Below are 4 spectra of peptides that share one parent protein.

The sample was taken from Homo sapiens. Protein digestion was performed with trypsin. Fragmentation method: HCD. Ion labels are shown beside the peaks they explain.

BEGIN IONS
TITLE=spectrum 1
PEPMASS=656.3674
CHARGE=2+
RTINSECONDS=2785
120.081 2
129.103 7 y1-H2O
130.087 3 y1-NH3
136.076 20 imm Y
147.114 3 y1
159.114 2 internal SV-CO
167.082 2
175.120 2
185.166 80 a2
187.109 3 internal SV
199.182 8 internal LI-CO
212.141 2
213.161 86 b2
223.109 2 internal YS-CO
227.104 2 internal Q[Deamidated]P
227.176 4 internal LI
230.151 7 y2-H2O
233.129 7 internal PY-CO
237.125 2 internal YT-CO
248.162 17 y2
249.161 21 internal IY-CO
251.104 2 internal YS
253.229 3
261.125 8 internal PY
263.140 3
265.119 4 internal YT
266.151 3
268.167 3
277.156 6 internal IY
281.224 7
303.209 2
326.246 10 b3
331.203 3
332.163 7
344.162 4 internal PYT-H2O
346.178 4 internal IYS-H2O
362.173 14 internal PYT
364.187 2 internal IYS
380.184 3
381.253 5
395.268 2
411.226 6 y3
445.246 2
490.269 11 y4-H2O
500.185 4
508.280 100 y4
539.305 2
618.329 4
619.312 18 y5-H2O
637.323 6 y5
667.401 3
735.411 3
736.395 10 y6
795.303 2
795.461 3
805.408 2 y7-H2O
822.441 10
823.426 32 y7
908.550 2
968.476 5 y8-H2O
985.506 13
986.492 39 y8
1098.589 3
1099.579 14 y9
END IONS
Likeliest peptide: VLIYSVQ[Deamidated]PYTK
Confidence: almost certain

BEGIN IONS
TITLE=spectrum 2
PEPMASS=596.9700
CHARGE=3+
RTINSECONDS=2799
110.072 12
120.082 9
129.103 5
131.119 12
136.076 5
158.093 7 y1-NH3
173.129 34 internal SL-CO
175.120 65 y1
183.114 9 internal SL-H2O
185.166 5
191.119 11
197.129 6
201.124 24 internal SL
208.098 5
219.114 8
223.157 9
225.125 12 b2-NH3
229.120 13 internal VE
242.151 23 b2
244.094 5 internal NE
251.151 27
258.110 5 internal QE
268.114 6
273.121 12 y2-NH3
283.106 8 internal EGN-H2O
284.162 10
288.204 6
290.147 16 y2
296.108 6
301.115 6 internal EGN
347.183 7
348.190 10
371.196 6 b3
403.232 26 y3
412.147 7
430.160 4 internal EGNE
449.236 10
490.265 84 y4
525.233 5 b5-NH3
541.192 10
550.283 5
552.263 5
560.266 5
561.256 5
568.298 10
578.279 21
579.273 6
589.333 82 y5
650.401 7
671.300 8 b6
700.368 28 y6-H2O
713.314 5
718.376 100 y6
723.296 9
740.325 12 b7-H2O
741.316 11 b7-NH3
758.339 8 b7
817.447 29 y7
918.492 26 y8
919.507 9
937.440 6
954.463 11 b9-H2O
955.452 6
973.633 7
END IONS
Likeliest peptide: LQEGNESLTVEVSIDR
Confidence: highly likely

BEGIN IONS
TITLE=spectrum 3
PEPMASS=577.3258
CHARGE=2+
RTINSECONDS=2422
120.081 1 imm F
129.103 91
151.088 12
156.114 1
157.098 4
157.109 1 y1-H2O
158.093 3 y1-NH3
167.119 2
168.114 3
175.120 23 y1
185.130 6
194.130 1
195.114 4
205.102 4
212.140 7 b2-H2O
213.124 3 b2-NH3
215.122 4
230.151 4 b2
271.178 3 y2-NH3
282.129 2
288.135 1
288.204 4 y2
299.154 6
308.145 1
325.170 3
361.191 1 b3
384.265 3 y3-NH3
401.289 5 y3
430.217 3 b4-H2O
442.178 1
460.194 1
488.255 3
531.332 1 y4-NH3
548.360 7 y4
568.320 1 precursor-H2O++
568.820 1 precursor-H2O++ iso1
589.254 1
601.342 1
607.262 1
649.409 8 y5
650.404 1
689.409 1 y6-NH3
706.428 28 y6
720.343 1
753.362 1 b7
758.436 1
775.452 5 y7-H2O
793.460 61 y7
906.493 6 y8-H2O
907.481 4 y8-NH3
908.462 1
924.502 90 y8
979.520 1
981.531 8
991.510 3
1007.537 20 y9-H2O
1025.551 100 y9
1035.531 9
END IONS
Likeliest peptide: KTMSGTFLLR
Confidence: almost certain

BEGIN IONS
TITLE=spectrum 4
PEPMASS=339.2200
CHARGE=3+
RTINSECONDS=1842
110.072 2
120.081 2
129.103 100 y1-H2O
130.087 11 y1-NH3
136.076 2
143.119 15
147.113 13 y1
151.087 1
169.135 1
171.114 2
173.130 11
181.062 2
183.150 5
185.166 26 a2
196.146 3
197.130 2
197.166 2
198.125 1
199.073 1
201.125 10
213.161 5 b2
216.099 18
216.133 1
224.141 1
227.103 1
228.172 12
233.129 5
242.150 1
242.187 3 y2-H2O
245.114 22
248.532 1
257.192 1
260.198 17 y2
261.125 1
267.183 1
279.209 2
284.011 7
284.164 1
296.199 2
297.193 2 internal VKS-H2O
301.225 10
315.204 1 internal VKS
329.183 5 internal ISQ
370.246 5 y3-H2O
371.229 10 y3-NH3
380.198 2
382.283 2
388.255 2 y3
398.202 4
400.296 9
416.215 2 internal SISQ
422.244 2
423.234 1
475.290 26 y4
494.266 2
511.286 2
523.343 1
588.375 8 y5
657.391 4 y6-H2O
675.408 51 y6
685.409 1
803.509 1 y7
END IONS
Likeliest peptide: LVKSISQLK
Confidence: highly likely

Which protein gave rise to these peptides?
Signal transducer and activator of transcription 2 (STAT2, P52630).

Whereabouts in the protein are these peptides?
LVKSISQLK (159-167), LQEGNESLTVEVSIDR (350-365), KTMSGTFLLR (592-601), VLIYSVQPYTK (623-633).

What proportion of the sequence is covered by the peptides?
They cover 46 of 851 residues (5%).